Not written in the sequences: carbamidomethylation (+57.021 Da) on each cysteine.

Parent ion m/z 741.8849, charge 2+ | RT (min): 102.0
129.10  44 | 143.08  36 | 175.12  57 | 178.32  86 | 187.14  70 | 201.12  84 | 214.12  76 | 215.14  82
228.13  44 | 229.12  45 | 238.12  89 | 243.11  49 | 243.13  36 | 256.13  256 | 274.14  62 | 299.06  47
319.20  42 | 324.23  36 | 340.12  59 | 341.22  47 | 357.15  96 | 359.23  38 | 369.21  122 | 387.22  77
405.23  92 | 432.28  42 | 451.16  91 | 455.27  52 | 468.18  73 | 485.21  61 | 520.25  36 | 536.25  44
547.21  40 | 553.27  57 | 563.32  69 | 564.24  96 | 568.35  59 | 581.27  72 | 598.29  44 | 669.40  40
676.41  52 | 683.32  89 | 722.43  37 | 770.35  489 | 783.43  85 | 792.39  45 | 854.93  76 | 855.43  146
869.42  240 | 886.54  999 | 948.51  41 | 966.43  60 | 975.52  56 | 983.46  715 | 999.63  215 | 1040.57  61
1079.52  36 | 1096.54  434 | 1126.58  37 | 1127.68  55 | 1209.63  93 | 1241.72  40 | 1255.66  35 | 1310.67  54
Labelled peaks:
* 175.12 = y1
* 187.14 = int. TL-CO
* 214.12 = int. NV
* 215.14 = int. TL
* 228.13 = int. LN
* 256.13 = b3-H2O
* 274.14 = b3
* 341.22 = int. LLN
* 359.23 = a4
* 369.21 = b4-H2O
* 387.22 = b4
* 405.23 = y3
* 520.25 = y4
* 683.32 = y5
* 770.35 = y6
* 869.42 = y7
* 966.43 = y8-NH3
* 983.46 = y8
* 1079.52 = y9-NH3
* 1096.54 = y9
* 1209.63 = y10
* 1310.67 = y11
Possible sequences:
1) ATTLLNVSYDVMR (secure)
Modifications: none | Precursor error: +0.3 ppm | Intensity explained: 48% | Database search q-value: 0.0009 | Cleavage: one end was not made by the enzyme

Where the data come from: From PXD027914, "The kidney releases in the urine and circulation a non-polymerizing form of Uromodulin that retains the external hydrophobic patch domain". Sample details: organism: Homo sapiens; method: Orbitrap Fusion Lumos, trypsin digest, EThcD. Proteins were digested with trypsin. MS/MS fragmentation: HCD.